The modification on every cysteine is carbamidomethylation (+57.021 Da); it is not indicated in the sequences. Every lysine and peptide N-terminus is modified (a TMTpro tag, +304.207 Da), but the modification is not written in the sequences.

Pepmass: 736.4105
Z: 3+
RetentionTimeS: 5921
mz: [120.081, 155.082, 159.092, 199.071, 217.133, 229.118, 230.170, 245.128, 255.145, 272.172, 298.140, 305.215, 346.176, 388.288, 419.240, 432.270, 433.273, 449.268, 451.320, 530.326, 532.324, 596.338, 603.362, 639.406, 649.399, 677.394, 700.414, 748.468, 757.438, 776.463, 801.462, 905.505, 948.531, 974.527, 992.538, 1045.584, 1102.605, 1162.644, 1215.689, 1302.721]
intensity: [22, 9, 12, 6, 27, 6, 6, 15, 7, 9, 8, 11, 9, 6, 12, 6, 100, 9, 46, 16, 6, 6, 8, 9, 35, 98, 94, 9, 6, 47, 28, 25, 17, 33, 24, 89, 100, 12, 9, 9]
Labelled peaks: 272.17 = y_2, 419.24 = y_3, 532.32 = y_4, 603.36 = y_5, 700.41 = y_6, 801.46 = y_7, 948.53 = y_8, 1045.58 = y_9, 1102.61 = y_10, 1215.69 = y_11, 1302.72 = y_12, 433.27 = b_1, 530.33 = b_2, 677.39 = b_3, 776.46 = b_4, 905.51 = b_5, 992.54 = b_6, 1162.64 = b_8, 255.15 = y_2-NH3, 974.53 = b_6-H2O, 649.40 = a_3, 748.47 = a_4, 155.08 = internal GP, 217.13 = internal PF-CO, 229.12 = internal VE, 245.13 = internal PF, 346.18 = internal PFT, 120.08 = imm. F, 305.22 = whole tag
Best hit: QPFVESLGPFTPAIFPR, 99%
Molecular formula: C100[13C]7H160N22[15N]2O26; Error: -0.7 ppm; Explained intensity: 88%; Bond coverage: 15 of 16; Source protein: Angiotensinogen (Agt, P01015); Residues: 211-227; Precursor neutral mass: 2206.210 Da; Stretches of unproven order: P16-R17

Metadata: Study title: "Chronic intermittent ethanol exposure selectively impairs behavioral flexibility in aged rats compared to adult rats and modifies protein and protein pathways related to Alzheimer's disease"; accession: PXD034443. The sample was prepared from Rattus norvegicus. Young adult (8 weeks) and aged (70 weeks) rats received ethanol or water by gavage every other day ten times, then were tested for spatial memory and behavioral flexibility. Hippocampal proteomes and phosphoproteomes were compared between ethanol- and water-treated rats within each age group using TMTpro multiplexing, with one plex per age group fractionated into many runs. Conditions of this sample: material: hippocampus; time: aged (70 weeks old at start); tmt mix: ethanol gavage and water gavage rats; fraction: 19. Proteolysis was carried out with trypsin. These spectra were measured on Q Exactive HF.